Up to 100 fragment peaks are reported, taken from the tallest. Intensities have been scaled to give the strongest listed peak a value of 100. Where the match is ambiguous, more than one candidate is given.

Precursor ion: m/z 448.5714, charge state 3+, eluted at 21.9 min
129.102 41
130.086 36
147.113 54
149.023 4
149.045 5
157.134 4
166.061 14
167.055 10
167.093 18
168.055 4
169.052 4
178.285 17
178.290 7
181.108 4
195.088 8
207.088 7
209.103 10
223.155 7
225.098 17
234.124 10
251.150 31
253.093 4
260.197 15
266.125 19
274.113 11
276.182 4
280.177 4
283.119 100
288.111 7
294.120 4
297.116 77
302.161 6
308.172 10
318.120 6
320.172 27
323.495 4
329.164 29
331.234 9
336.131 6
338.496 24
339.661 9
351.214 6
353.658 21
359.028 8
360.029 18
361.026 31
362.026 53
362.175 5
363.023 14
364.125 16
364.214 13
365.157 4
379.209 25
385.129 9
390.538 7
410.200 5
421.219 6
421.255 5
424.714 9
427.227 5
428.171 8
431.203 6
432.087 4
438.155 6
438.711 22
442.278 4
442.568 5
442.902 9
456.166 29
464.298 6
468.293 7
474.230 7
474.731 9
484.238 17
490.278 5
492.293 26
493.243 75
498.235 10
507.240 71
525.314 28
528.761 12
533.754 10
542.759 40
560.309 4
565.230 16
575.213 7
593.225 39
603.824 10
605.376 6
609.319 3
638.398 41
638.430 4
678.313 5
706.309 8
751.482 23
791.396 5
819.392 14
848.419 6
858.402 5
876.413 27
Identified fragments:
y1 +K	147.113
y2 +I	260.197
y3 +A	331.234
y4 +H	468.293
y5 +G	525.314
y6 +L	638.398
y7 +L	751.482
y10^2 +C(+57.02)AH	560.309
y11^2 +S	603.824
b2 +HS	225.098
b3 +C(+57.02)	385.129
b4 +A	456.166
b5 +H	593.225
b5^2	297.116
b6 +L	706.309
b6^2	353.658
b7 +L	819.392
b7^2	410.200
b8 +G	876.413
b8^2	438.711
b9^2 +H	507.240
b10^2 +A	542.759
y1-H2O	129.102
y1-NH3	130.086
b2-H2O	207.088
b4-H2O	438.155
b5-H2O	575.213
b5-H2O^2	288.111
b8-H2O	858.402
b9-H2O^2	498.235
b10-H2O^2	533.754
a4	428.171
a5	565.230
a6	678.313
a7	791.396
a8	848.419
precursor-H2O^3	442.568
GH-CO internal	167.093
AH-CO internal	181.108
GH internal	195.088
AH internal	209.103
HL-CO internal	223.155
HL internal	251.150
GHA internal	266.125
LGH internal	308.172
LGHA internal	379.209
HLLG internal	421.255
Shortlist: {"HSC(+57.02)AHLLGHAIK": "high, 99%"}
Mods: carbamidomethylation on C3
Formula: C58H94N20O15S
Theoretical neutral mass: 1342.6928 Da
Precursor error: -0.3 ppm
Share of listed intensity explained: 56%
Protein's organism: Escherichia coli
Observed mass: 1342.692 Da
Order not shown by the fragments: none

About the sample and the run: The sample was obtained from Escherichia coli. The study develops and validates false-discovery-rate estimation for protein-protein interactions identified by crosslinking mass spectrometry in E. coli. In this dataset, complexes affinity-purified from E. coli K12 strains with endogenously SPA-tagged RpoB, NusG or YacL were crosslinked with the photoactivatable crosslinker sulfo-SDA. Crosslinked peptides were separated by size exclusion and acquired per fraction in duplicate injections to map the binding site of YacL on RNA polymerase. Sample conditions: run type: fraction series; strain: K12; material: affinity pull-down eluate from cell lysate; genotype: SPA-tagged rpoB; treatment: anti-FLAG pull-down, bait RpoB; extract: sulfo-SDA crosslinked tryptic peptides, peptide size exclusion fraction; fraction: SEC fraction 11. The peptides result from digestion with trypsin. Source instrument: Orbitrap Fusion Lumos.